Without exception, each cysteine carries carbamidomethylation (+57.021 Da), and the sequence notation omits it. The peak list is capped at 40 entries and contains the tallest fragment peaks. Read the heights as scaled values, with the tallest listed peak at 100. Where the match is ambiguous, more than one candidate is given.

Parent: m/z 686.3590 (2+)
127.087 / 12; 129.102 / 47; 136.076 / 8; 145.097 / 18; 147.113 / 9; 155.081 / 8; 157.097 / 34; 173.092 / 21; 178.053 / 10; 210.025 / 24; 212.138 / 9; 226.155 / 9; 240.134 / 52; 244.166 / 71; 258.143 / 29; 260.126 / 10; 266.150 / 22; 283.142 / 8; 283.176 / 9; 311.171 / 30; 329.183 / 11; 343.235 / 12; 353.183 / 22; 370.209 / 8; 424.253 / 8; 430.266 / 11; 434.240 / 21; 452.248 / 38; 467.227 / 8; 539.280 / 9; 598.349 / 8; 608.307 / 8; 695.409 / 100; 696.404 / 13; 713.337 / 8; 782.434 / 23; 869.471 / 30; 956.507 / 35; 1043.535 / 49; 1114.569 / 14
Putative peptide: GVTASSSSPPASVPK (0.99)
Mods: none; Formula: C58H98N16O22; Share of listed intensity explained: 82%; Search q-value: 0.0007; Order not shown by the fragments: G1-V2, P10-A11
Assigned peaks:
127.087 / 12 <?>; 129.102 / 47 <a2>; 136.076 / 8 <?>; 145.097 / 18 <internal TA-CO>; 147.113 / 9 <y1>; 155.081 / 8 <internal TA-H2O>; 157.097 / 34 <b2>; 173.092 / 21 <internal TA>; 178.053 / 10 <?>; 210.025 / 24 <?>; 212.138 / 9 <?>; 226.155 / 9 <y2-H2O>; 240.134 / 52 <b3-H2O>; 244.166 / 71 <y2>; 258.143 / 29 <b3>; 260.126 / 10 <internal TAS>; 266.150 / 22 <internal PPA>; 283.142 / 8 <?>; 283.176 / 9 <?>; 311.171 / 30 <b4-H2O>; 329.183 / 11 <b4>; 343.235 / 12 <y3>; 353.183 / 22 <internal SPPA>; 370.209 / 8 <?>; 424.253 / 8 <?>; 430.266 / 11 <y4>; 434.240 / 21 <?>; 452.248 / 38 <internal PPASV>; 467.227 / 8 <?>; 539.280 / 9 <?>; 598.349 / 8 <y6>; 608.307 / 8 <y13++>; 695.409 / 100 <y7>; 696.404 / 13 <?>; 713.337 / 8 <?>; 782.434 / 23 <y8>; 869.471 / 30 <y9>; 956.507 / 35 <y10>; 1043.535 / 49 <y11>; 1114.569 / 14 <y12>

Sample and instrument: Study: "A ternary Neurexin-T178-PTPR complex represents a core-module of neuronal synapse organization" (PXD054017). Species in the dataset: Mus musculus and Rattus norvegicus. Sample conditions: genotype: T178B knockdown (shRNA); treatment: affinity purification with anti-PTPRS; method: Q Exactive HF-X, HCD top25. Proteins were digested with trypsin.